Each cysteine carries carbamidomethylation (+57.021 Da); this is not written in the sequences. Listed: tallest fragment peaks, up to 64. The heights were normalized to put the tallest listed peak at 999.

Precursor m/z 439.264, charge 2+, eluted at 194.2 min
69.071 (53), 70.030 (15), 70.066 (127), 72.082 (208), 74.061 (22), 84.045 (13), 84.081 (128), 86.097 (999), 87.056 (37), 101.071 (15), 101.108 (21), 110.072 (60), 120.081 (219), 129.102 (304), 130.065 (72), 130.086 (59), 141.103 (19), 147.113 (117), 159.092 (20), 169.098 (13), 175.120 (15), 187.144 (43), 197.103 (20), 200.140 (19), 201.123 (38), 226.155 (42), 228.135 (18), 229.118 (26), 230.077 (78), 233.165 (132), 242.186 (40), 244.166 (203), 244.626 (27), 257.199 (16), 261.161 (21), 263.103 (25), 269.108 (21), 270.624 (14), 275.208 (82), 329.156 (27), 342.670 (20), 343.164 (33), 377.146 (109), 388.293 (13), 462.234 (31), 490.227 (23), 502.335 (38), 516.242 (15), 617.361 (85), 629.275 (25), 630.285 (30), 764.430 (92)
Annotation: 147.113 y1 +K, 388.293 y3 +KL, 502.335 y4 +N, 617.361 y5 +D, 764.430 y6 +F, 261.161 b2 +LF, 490.227 b4 +DN, 129.102 y1-H2O, 130.086 y1-NH3, 242.186 y2-H2O, 233.165 a2, 462.234 a4, 230.077 DN internal, 263.103 FD internal, 377.146 FDN internal, 84.081 K-NH3 immonium, 86.097 L/I immonium, 87.056 N immonium, 101.108 K immonium, 120.081 F immonium
Suggested sequence: LFDNKLK
Estimated confidence: probable, 95%
Mods: none
Chemical formula: C41H68N10O11
Order taken from the database: K5-L6

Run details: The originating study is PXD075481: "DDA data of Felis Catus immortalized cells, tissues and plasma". The sample was obtained from Felis catus. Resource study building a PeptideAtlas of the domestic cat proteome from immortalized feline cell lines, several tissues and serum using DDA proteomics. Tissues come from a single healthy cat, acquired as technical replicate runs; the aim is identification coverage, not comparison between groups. The sample: material: brain tissue; health: healthy. The peptides result from digestion with trypsin. Instrument: Q Exactive HF; fragmentation: HCD.